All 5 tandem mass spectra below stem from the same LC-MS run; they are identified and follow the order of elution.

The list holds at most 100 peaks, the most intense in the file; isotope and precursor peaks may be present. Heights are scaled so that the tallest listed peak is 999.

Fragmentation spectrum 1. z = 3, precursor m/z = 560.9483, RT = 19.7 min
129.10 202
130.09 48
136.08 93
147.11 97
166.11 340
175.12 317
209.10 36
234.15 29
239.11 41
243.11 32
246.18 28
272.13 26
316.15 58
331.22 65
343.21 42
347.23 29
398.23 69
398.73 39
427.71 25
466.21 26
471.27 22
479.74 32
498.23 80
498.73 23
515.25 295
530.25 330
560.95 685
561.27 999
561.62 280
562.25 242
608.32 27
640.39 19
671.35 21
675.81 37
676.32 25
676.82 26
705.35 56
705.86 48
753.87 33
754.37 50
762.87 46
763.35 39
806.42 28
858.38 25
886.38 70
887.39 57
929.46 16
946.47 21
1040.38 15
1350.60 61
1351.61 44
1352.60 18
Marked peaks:
ion	m/z
y1	175.12
y2	331.22
y2^2	166.11
y6^2	398.23
y9^2	608.32
y11^2	705.35
b2	272.13
b4	466.21
b7	886.38
b11	1350.60
b11^2	675.81
b12^2	753.87
y5-18	640.39
a7	858.38
p^3	560.95
immonium Y	136.08
y6^2 iso1	398.73
b11^2 iso1	676.32
b11^2 iso2	676.82
y11^2 iso1	705.86
b12^2 iso1	754.37
b11 iso1	1351.61
b11 iso2	1352.60
Assignment: DRGHYQEHVIDRR (very likely, 90%)

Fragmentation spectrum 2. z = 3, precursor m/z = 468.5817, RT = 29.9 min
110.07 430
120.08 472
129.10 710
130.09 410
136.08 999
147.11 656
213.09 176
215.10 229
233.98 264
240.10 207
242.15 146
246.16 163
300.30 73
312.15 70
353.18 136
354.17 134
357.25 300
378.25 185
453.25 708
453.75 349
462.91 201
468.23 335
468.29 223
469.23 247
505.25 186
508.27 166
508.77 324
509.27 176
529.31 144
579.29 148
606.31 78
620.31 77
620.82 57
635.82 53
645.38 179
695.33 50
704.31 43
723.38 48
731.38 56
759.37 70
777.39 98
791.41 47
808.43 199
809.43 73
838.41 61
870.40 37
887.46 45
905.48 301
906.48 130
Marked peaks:
ion	m/z
y1	147.11
y5	645.38
y6	808.43
y7	905.48
y7^2	453.25
b6	759.37
y1-18	129.10
y1-17	130.09
y6-17	791.41
y7-18	887.46
y8-18^2	508.27
y8-17^2	508.77
b2-18	240.10
b3-18	353.18
b3-17	354.17
b10-18^2	620.31
p-17^3	462.91
internal-LQ	242.15
immonium Y	136.08
y7^2 iso1	453.75
y8-17^2 iso1	509.27
y6 iso1	809.43
y7 iso1	906.48
Assignment: QELQPYDRNLK (very likely, 90%)

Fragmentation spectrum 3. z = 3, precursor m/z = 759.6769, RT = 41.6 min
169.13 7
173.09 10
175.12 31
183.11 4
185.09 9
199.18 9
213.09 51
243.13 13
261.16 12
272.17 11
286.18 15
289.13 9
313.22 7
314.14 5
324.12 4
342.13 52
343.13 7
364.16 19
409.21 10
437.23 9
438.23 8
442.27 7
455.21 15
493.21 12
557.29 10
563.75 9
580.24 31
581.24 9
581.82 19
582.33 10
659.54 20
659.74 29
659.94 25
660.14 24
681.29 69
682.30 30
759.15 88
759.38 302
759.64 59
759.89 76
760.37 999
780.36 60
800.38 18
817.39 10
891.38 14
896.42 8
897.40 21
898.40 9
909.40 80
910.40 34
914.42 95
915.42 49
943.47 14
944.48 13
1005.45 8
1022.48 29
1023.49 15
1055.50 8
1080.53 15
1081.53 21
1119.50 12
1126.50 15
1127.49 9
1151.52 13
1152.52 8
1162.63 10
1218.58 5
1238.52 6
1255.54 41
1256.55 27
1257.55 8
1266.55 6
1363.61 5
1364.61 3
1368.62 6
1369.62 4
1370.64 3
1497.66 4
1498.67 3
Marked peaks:
ion	m/z
y2	261.16
y3	364.16
y4	493.21
y5	580.24
y6	681.29
y7	780.36
y8	909.40
y9	1022.48
y10	1151.52
y11	1266.55
y12	1363.61
b3	313.22
b4	442.27
b5	557.29
b8	800.38
b9	914.42
b11	1126.50
b11^2	563.75
b12	1255.54
b13	1368.62
b14	1497.66
y8-18	891.38
y9-17	1005.45
b2-17	183.11
b9-18	896.42
b9-17	897.40
b12-17	1238.52
internal-PD-28	185.09
internal-PD	213.09
internal-IE	243.13
internal-PDE-18	324.12
internal-PDE	342.13
internal-PDEI	455.21
internal-PDE iso1	343.13
y5 iso1	581.24
b9-17 iso1	898.40
y8 iso1	910.40
b9 iso1	915.42
y9 iso1	1023.49
y10 iso1	1152.52
b12 iso1	1256.55
b12 iso2	1257.55
y12 iso1	1364.61
b13 iso1	1369.62
b14 iso1	1498.67
Assignment: KAIEDEGGNPDEIEVTSECNK (near certain, 99%)

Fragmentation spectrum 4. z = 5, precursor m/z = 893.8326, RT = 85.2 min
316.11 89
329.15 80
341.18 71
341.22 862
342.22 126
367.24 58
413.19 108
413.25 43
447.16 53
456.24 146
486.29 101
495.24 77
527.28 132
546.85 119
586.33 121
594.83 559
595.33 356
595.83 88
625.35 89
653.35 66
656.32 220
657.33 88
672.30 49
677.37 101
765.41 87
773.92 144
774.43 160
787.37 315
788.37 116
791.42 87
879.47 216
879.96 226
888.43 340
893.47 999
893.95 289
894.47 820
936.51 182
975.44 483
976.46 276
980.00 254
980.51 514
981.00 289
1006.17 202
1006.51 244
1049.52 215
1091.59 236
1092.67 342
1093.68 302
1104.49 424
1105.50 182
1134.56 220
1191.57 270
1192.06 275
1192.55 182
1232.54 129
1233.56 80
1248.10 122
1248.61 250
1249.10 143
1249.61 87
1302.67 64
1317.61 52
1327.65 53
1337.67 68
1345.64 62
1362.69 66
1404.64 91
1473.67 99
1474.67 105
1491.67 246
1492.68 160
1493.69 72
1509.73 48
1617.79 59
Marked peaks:
ion	m/z
y3	341.22
y4	456.24
y5	527.28
y6	656.32
y7	787.37
y9	975.44
y10	1104.49
y11	1232.54
b3	413.19
b5	625.35
b11^2	653.35
b13^2	773.92
b4-17	495.24
b13-17^2	765.41
b15-18^2	879.47
b15-17^2	879.96
b16-17^2	936.51
internal-DEA	316.11
internal-EAQ	329.15
internal-DPK	341.18
internal-MEAD	447.16
y3 iso1	342.22
y6 iso1	657.33
b13^2 iso1	774.43
y7 iso1	788.37
y9 iso1	976.46
Assignment: QFHVLLSTIHELQQTLENDDKLSEVDEAQESTMEADPKP (very likely, 90%)

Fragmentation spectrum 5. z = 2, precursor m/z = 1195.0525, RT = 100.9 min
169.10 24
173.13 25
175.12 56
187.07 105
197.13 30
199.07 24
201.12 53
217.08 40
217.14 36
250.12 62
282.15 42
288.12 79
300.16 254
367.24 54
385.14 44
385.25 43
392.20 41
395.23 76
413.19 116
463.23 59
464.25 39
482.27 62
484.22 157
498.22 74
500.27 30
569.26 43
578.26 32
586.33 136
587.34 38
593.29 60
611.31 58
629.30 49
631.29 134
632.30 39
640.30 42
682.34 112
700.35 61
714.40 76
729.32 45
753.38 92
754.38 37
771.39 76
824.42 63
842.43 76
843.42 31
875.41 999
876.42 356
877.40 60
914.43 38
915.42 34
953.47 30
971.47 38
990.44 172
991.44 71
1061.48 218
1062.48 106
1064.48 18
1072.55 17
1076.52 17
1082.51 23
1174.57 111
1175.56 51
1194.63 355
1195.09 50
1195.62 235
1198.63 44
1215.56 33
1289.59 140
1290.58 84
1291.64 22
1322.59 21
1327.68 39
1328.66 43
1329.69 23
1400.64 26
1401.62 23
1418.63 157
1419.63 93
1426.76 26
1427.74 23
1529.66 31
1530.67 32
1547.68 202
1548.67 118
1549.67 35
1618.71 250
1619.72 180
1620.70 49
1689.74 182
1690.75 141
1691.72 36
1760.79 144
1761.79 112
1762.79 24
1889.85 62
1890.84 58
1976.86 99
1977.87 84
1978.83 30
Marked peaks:
ion	m/z
y2	250.12
y3	413.19
y4	484.22
y5	631.29
y7	875.41
y8	990.44
y9	1061.48
y10	1174.57
y11	1289.59
y12	1418.63
y13	1547.68
y14	1618.71
y15	1689.74
y16	1760.79
y17	1889.85
y18	1976.86
b2	187.07
b3	300.16
b5	500.27
b7	700.35
b8	771.39
b9	842.43
b10	971.47
y13-18	1529.66
y13-17	1530.67
b3-18	282.15
b4-18	395.23
b5-18	482.27
b6-18	611.31
b7-18	682.34
b8-18	753.38
b9-18	824.42
b10-18	953.47
b11-18	1082.51
internal-LS-28	173.13
internal-SE-18	199.07
internal-LS	201.12
internal-SE	217.08
internal-SEA	288.12
internal-PFF	392.20
internal-PFFA	463.23
y5 iso1	632.30
b8-18 iso1	754.38
y7 iso1	876.42
y8 iso1	991.44
y9 iso1	1062.48
y11 iso1	1290.58
y12 iso1	1419.63
y13 iso1	1548.67
y13 iso2	1549.67
y14 iso1	1619.72
y15 iso1	1690.75
y16 iso1	1761.79
y16 iso2	1762.79
y17 iso1	1890.84
y18 iso1	1977.87
Assignment: EGLLSEAAAEEDIADPFFAYCK (near certain, 99%)

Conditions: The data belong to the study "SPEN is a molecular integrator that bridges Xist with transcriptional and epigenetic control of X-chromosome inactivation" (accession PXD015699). The sample derives from Mus musculus. Nuclear extracts from 50 million cells, sonication and Benzonase digestion, overnight GFP-trap magnetic agarose immunoprecipitation, five washes. The sample: material: nuclear extract; extract: GFP-trap immunoprecipitate. Proteins were proteolysed with trypsin. The fragmentation method was HCD, and the measurements were made on Q Exactive HF-X.